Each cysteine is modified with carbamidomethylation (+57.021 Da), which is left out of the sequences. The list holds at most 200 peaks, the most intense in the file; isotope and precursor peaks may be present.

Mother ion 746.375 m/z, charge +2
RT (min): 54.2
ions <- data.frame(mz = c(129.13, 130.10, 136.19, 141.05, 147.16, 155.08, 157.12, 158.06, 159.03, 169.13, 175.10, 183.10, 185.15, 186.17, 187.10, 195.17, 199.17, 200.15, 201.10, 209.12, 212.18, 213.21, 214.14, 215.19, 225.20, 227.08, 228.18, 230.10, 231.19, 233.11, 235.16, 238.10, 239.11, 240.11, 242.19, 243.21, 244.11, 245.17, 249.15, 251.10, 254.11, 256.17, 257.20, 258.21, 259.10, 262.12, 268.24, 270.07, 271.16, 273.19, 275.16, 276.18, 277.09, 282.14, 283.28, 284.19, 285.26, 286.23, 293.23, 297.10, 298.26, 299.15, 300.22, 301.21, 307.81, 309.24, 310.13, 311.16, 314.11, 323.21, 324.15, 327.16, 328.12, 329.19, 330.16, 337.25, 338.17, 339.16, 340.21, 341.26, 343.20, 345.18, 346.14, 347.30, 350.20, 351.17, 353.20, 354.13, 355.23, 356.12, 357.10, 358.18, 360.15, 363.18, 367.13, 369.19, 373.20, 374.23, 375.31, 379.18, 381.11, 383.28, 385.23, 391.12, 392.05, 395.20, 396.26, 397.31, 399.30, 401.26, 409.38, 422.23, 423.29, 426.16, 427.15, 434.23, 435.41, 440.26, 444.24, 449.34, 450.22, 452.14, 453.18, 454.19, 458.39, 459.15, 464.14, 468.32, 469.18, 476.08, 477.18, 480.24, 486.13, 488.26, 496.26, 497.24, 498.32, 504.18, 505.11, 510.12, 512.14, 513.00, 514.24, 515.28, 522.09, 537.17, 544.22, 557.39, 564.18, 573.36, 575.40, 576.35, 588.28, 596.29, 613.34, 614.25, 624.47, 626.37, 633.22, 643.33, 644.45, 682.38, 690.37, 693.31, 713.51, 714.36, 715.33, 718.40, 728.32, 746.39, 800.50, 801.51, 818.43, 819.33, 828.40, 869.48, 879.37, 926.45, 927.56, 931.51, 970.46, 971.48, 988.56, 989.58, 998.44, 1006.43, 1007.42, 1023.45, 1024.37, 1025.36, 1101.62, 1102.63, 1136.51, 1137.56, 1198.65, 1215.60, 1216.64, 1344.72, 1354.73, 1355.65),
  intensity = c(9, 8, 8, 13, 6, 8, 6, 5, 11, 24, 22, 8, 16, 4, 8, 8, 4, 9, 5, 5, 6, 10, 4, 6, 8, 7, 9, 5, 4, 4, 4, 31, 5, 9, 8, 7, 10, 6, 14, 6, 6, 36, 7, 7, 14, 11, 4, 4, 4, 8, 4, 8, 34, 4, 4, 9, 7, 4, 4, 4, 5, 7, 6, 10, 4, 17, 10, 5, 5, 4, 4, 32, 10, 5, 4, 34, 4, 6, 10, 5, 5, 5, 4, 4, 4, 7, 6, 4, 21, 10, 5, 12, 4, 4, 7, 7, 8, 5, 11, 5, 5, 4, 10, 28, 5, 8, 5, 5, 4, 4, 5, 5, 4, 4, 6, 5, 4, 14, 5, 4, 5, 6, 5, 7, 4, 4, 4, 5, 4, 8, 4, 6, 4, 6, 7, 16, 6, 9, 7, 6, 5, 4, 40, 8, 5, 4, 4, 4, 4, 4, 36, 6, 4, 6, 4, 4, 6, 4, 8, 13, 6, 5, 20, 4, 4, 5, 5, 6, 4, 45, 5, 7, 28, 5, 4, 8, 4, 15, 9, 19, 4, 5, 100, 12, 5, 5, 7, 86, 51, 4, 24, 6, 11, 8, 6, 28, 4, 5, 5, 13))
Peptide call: M[+15.9949]ENIGLQDSLLSR
Probability: 99%
Formula: C61H106N18O23S | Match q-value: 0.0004 | Peptide ends: one end was not made by the enzyme | Order not shown by the fragments: none
Peak assignments:
157.12 y(1)-H2O
175.10 y(1)
244.11 y(2)-H2O
249.15 a(2)
259.10 b(2)-H2O
262.12 y(2)
277.09 b(2)
358.18 y(3)-NH3
363.18 a(3)
373.20 b(3)-H2O
375.31 y(3)
391.12 b(3)
392.05 b(3)+i
488.26 y(4)
504.18 b(4)
544.22 b(5)-NH3
575.40 y(5)
576.35 y(5)+i
690.37 y(6)
818.43 y(7)
819.33 y(7)+i
931.51 y(8)
971.48 y(9)-NH3
988.56 y(9)
989.58 y(9)+i
1101.62 y(10)
1102.63 y(10)+i
1198.65 y(11)-NH3
1215.60 y(11)
1216.64 y(11)+i
1344.72 y(12)

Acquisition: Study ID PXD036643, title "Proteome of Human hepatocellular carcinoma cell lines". Organism: Homo sapiens. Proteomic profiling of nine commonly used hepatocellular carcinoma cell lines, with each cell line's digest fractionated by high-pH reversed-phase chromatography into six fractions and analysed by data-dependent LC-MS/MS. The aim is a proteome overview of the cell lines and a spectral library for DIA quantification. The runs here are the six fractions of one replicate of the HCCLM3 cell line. Sample details: run type: fraction series; strain: HCCLM3; material: cultured cells; health: hepatocellular carcinoma; medium: DMEM with 10% fetal bovine serum; extract: whole-cell lysate tryptic peptides, high-pH reversed-phase fractionated; fraction: 4. Proteolytic enzyme: trypsin. The peptide ions were fragmented by HCD; the mass spectrometer was Q Exactive HF. MS2 resolution: low (0.5 m/z tolerance).